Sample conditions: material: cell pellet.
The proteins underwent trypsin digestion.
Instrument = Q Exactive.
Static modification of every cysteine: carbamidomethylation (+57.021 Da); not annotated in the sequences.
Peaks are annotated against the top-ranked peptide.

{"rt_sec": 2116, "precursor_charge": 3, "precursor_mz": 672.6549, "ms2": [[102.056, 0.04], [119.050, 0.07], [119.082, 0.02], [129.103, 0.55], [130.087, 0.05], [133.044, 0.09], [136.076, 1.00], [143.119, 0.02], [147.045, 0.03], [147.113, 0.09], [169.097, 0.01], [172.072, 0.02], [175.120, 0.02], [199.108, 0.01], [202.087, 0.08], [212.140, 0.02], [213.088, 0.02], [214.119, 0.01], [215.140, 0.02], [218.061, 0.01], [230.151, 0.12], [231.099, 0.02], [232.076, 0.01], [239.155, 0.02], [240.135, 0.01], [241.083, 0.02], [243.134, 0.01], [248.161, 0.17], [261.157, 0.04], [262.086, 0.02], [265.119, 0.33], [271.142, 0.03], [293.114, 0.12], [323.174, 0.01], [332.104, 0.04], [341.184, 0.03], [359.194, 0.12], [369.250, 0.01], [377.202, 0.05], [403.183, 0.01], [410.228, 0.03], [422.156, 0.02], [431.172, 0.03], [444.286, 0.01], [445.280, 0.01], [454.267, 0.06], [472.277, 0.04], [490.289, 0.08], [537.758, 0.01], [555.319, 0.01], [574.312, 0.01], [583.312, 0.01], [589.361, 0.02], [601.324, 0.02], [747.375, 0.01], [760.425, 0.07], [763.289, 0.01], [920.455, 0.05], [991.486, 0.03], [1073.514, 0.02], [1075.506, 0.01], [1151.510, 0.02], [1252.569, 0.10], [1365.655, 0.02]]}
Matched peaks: 147.113 -> y1 +K, 248.161 -> y2 +T, 377.202 -> y3 +E, 490.289 -> y4 +I, 589.361 -> y5 +V, 760.425 -> y7 +GN, 920.455 -> y8 +C, 991.486 -> y9 +A, 1151.510 -> y10 +C, 1252.569 -> y11 +T, 1365.655 -> y12 +I, 747.375 -> y13(2+) +K, 293.114 -> b2 +YE, 422.156 -> b3 +E, 129.103 -> y1-18, 130.087 -> y1-17, 230.151 -> y2-18, 359.194 -> y3-18, 472.277 -> y4-18, 265.119 -> a2, 172.072 -> internal GN, 213.088 -> internal ET-18, 214.119 -> internal NV, 215.140 -> internal IT, 218.061 -> internal CG, 231.099 -> internal ET, 232.076 -> internal CA, 243.134 -> internal IE, 262.086 -> internal TC, 271.142 -> internal GNV, 332.104 -> internal CGN, 431.172 -> internal CGNV, 444.286 -> internal TKIT, 102.056 -> Imm-E, 133.044 -> Imm-C(cam), 136.076 -> Imm-Y
First choice: YEETKITCACGNVIETK (0.99)
Theoretical neutral mass: 2014.9340 Da | Mass error: +4.4 ppm | Explained intensity: 84% | Cleavages seen: 14 of 16 | Source protein: Large ribosomal subunit protein bL31 (rpmE, A0A0B7H2N0) | Residues: 9-25 | Observed mass: 2014.943 Da | Order not shown by the fragments: Y1-E2, G11-N12